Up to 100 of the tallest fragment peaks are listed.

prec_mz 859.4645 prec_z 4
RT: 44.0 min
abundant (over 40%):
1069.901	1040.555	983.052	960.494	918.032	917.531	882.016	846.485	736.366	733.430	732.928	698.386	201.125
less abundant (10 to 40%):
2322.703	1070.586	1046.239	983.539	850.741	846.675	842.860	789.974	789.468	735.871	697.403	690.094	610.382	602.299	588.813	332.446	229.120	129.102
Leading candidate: DLAELRPFLDGQDMAANLAASVAAIRDKGIHR
Confidence in the match: 90%
Error: +11.6 ppm | Backbone bonds with an ion: 11 of 31 | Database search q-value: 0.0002 | Measured neutral mass: 3433.829 Da
Fragment assignments:
610.382: y_5
697.403: y_13^2
732.928: y_14^2
789.468: y_15^2
846.485: y_16^2
882.016: y_17^2
917.531: y_18^2
983.052: y_19^2
1040.555: y_20^2
229.120: b_2
698.386: b_6
735.871: b_13^2
201.125: a_2
733.430: y_14^2 M+1
789.974: y_15^2 M+1

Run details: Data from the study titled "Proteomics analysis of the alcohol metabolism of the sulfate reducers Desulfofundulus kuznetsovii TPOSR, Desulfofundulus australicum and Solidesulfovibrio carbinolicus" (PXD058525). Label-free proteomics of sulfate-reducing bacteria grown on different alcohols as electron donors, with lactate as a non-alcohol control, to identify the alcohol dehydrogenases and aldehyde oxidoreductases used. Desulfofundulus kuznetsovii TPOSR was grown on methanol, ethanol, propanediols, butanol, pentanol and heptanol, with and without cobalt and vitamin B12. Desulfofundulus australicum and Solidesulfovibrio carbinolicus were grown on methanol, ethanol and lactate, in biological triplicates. Sample conditions: material: cells; genotype: wild type; treatment: electron donor: ethanol; dose: 20 mM; medium: sulfate basal medium with cobalt and vitamin B12; time: mid-exponential phase. Protease for the digest: trypsin. Acquisition details: instrument Orbitrap Exploris 480, fragmentation HCD.